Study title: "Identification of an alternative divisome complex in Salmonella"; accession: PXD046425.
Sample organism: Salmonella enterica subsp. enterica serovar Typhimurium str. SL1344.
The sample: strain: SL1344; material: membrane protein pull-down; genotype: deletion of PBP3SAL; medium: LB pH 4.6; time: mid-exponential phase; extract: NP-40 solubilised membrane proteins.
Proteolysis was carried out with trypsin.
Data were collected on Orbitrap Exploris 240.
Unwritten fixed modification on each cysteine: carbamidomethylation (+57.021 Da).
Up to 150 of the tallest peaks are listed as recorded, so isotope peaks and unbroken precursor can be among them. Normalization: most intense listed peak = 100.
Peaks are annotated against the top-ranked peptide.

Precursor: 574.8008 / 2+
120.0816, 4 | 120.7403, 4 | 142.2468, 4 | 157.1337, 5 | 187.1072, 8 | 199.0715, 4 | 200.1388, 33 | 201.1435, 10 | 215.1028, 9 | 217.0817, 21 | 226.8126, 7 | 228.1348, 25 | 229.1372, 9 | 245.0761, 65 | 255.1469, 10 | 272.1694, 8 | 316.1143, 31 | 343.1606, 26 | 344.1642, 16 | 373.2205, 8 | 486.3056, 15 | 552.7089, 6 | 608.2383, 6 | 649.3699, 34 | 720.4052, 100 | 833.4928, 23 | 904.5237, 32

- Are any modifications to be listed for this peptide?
  No, nothing to report.

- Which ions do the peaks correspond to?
  y2+ at 272.1694 | y3+ at 373.2205 | y4+ at 486.3056 | y5+ at 649.3699 | y6+ at 720.4052 | y7+ at 833.4928 | y8+ at 904.5237 | b2+ at 245.0761 | b3+ at 316.1143 | y2-NH3+ at 255.1469 | a2+ at 217.0817

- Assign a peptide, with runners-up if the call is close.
  DEAIAYLTPR, 99%

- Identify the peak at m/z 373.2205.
  The m/z 373.2205 peak is y3+, meaning the last 3 residues (TPR), charge 1+.

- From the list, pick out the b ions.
  b2 and b3.